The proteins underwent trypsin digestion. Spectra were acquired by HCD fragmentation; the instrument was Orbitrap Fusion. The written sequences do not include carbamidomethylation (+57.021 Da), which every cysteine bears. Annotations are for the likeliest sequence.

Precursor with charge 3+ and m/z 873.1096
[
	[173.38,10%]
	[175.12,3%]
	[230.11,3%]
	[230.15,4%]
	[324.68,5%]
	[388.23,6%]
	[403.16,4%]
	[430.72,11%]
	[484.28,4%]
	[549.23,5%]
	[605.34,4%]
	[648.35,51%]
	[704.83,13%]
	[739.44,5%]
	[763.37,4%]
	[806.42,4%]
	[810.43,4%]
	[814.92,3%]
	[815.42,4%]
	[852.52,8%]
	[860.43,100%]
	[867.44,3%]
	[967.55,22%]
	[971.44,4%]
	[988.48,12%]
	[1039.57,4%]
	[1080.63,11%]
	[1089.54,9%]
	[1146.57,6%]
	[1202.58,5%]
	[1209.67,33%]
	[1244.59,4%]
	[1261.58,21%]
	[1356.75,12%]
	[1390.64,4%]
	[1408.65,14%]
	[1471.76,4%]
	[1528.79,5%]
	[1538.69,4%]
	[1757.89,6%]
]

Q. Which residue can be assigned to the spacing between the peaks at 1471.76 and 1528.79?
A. With a residue mass of 57.02, glycine (G) matches the gap of 57.03.

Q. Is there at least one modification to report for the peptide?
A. Yes - deamidation on N13.

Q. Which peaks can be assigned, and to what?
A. 860.43 y8; 648.35 y6; 1209.67 b11; 967.55 b9; 1261.58 y12; 1408.65 y13; 704.83 y13^2+; 988.48 y9; 1356.75 b12; 430.72 y8^2+; 1080.63 b10; 1089.54 y10; 852.52 b8; 388.23 y4; 1757.89 b16; 1146.57 y11; 1528.79 b14; 739.44 b7; 324.68 y6^2+; 806.42 b15-18^2+; 484.28 b9^2+; 763.37 y7; 815.42 b15^2+; 1471.76 b13; 230.15 int(TK); 1390.64 y13-18; 605.34 b11^2+; 230.11 int(TQ); 175.12 y1; 867.44 precursor-17^3+

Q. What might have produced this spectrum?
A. GITKPIELDLEFN[+0.9840]GTQPDPYGGVR
ID confidence: secure, 99%